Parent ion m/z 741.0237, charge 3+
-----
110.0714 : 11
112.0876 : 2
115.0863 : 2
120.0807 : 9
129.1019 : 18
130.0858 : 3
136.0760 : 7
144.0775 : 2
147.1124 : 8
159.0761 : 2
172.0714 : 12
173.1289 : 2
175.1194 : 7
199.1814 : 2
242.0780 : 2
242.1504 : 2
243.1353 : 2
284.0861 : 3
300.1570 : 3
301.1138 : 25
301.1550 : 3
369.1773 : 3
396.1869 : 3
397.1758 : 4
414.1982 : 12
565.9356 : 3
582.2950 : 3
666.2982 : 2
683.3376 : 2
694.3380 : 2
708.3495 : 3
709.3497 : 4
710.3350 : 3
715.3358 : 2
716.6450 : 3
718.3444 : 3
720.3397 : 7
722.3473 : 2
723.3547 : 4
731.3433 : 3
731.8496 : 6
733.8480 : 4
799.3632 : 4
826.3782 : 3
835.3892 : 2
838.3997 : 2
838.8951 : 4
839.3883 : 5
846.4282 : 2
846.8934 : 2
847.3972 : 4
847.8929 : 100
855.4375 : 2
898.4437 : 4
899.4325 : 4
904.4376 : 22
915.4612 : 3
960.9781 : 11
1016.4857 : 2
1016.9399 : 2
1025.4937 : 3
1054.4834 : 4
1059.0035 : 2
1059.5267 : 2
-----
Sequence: NGEIIPMSSEFTPETERQR
Conf.: 99%
Also possible: n/a
Modifications: none | Formula: C93H149N27O34S | Calculated mass: 2220.0481 Da | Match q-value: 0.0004 | Precursor neutral mass: 2220.049 Da | Residues the ladder does not order: N1-G2, S8-E10, F11-T12, P13-Q18
Interpreted peaks:
847.8929,y14^2
301.1138,b3
904.4376,y15^2
172.0714,b2
414.1982,b4
960.9781,y16^2
120.0807,immonium F
175.1194,y1
839.3883,y14-NH3^2
898.4437,y7-NH3
397.1758,b4-NH3
799.3632,y13^2
838.8951,y14-H2O^2
733.8480,y12^2
1025.4937,y17^2
284.0861,b3-NH3
582.2950,y9^2
300.1570,internal-GEI
915.4612,y7
396.1869,b4-H2O
243.1353,internal-EI
112.0876,immonium R-NH3
1016.4857,y17-H2O^2
144.0775,a2

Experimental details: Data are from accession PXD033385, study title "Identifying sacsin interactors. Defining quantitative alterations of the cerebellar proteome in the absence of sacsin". Organisms in this study: Homo sapiens and Mus musculus. Conditions of this sample: strain: C57BL/6; material: cerebellum; genotype: Sacs knockout; extract: whole tissue lysate (8 M urea); method: Orbitrap Exploris 480. Protease: trypsin. Fragmentation mode: HCD.